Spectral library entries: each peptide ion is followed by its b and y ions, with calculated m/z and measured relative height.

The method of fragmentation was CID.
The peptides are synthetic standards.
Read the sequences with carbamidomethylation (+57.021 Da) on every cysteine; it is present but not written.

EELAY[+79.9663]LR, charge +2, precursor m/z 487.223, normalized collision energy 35
175.119 6 y1
259.092 6 b2
288.203 49 y2
301.639 2 y4²⁺
358.181 69 y5²⁺
372.177 5 b3
422.702 1 y6²⁺
443.214 4 b4
531.233 100 y3
602.270 64 y4
686.243 2 b5
715.354 17 y5

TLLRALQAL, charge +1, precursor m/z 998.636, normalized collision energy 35
328.223 5 b3
331.198 1 y3
444.282 1 y4
484.324 56 b4
515.319 2 y5
555.361 18 b5
668.445 19 b6
671.420 20 y6
784.504 18 y7
796.504 62 b7
867.541 100 b8
897.588 13 y8

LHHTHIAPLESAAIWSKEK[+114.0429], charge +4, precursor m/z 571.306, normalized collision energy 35
251.150 2 b2
261.156 2 y1
313.662 1 b5²⁺
370.204 3 b6²⁺
390.198 1 y2
396.206 16 y5²⁺
405.722 6 b7²⁺
436.567 4 b12³⁺
452.748 6 y6²⁺
454.248 1 b8²⁺
460.246 9 b13³⁺
488.267 2 y7²⁺
489.257 2 b4
491.596 4 y12³⁺
497.940 5 b14³⁺
510.791 2 b9²⁺
515.275 2 y13³⁺
518.293 9 y3
552.970 11 y14³⁺
559.967 8 b15³⁺
588.978 3 b16³⁺
605.325 23 y4
618.828 3 b11²⁺
626.316 1 b5
631.822 1 y10²⁺
632.339 3 y16³⁺
654.346 9 b12²⁺
674.690 5 b18³⁺
678.025 5 y17³⁺
688.364 1 y11²⁺
689.865 100 b13²⁺
723.711 7 y18³⁺
736.891 8 y12²⁺
739.400 1 b6
746.407 41 b14²⁺
772.409 3 y13²⁺
791.405 30 y5
810.437 2 b7
839.447 3 b15²⁺
882.963 1 b16²⁺
904.489 3 y6

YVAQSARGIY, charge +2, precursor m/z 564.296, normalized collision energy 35
182.081 17 y1
263.139 30 b2
295.165 1 y2
334.176 9 b3
352.187 4 y3
388.706 3 b7²⁺
417.217 9 b8²⁺
433.230 9 y8²⁺
462.235 9 b4
473.759 100 b9²⁺
482.764 1 y9²⁺
508.288 8 y4
549.267 10 b5
579.325 10 y5
620.304 3 b6
666.357 26 y6
776.405 16 b7
794.416 17 y7
833.426 17 b8
865.453 82 y8
946.510 74 b9
964.521 1 y9

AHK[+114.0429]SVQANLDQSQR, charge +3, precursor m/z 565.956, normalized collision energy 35
175.119 3 y1
195.608 2 y3²⁺
209.103 6 b2
303.178 7 y2
317.151 2 y5²⁺
319.174 2 b5²⁺
373.693 13 y6²⁺
383.204 13 b6²⁺
390.210 20 y3
418.722 13 b7²⁺
430.715 6 y7²⁺
451.241 7 b3
466.233 13 y8²⁺
475.744 13 b8²⁺
518.268 42 y4
530.263 25 y9²⁺
532.286 55 b9²⁺
538.273 16 b4
579.797 1 y10²⁺
589.799 26 b10²⁺
623.313 5 y11²⁺
633.295 100 y5
637.342 6 b5
653.829 8 b11²⁺
697.345 6 b12²⁺
744.382 29 y12²⁺
746.379 30 y6
761.374 7 b13²⁺
765.400 9 b6
812.911 1 y13²⁺
836.437 9 b7
860.422 16 y7
931.459 8 y8
950.480 3 b8
1059.518 1 y9

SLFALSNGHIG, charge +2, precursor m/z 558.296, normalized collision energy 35
189.123 2 y2
201.123 6 b2
326.182 2 y3
348.192 11 b3
349.185 1 y7²⁺
383.204 21 y4
384.704 15 y8²⁺
419.229 14 b4
458.238 42 y9²⁺
464.238 7 b9²⁺
497.247 18 y5
514.780 12 y10²⁺
520.780 100 b10²⁺
532.313 21 b5
584.279 40 y6
619.345 8 b6
697.363 20 y7
733.388 4 b7
768.400 19 y8
790.409 2 b8
915.468 21 y9
927.468 7 b9

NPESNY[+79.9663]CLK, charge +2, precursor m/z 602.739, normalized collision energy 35
212.103 8 b2
260.197 2 y2
341.146 10 b3
389.154 3 y5²⁺
420.228 9 y3
428.178 3 b4
497.191 13 y7²⁺
542.221 2 b5
545.717 100 y8²⁺
663.257 11 y4
777.300 16 y5
785.250 3 b6
864.332 58 y6
945.281 2 b7
993.375 10 y7
1058.365 8 b8

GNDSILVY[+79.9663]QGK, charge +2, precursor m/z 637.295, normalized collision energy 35
204.134 2 y2
287.099 2 b3
332.193 5 y3
374.131 4 b4
487.215 21 b5
551.763 2 y9²⁺
575.223 76 y4
600.299 13 b6
608.784 3 y10²⁺
674.291 43 y5
699.367 32 b7
787.375 100 y6
900.459 10 y7
942.397 6 b8
987.491 9 y8
1070.455 3 b9
1102.518 3 y9
1127.477 5 b10